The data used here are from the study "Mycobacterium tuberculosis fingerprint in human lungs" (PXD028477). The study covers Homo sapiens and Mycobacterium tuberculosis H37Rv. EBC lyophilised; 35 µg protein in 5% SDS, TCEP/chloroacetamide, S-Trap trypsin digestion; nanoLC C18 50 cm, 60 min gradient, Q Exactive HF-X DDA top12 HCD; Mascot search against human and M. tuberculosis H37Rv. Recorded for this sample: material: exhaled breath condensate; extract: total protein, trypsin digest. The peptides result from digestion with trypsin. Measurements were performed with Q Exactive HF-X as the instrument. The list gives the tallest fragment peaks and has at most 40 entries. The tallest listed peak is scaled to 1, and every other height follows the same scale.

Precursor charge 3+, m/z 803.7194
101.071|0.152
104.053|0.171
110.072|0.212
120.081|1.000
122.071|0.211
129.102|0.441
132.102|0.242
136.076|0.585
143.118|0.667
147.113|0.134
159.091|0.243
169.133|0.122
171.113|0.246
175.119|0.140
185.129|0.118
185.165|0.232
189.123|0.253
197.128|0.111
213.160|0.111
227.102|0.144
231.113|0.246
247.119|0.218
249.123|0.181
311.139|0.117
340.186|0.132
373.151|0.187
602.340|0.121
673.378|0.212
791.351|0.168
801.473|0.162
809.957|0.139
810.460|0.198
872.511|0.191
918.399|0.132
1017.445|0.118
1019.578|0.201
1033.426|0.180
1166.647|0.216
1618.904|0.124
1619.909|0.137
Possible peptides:
1. LVDFYVMPVVNVDGYDYSWK (60%)
2. anything else (40%)
Precursor neutral mass: 2408.136 Da
Peak identities: immonium M 104.053, immonium F 120.081, y1-H2O+ 129.102, immonium Y 136.076, y1+ 147.113, immonium W 159.091, a2+ 185.165, b2+ 213.160, y7+ 918.399, y8+ 1033.426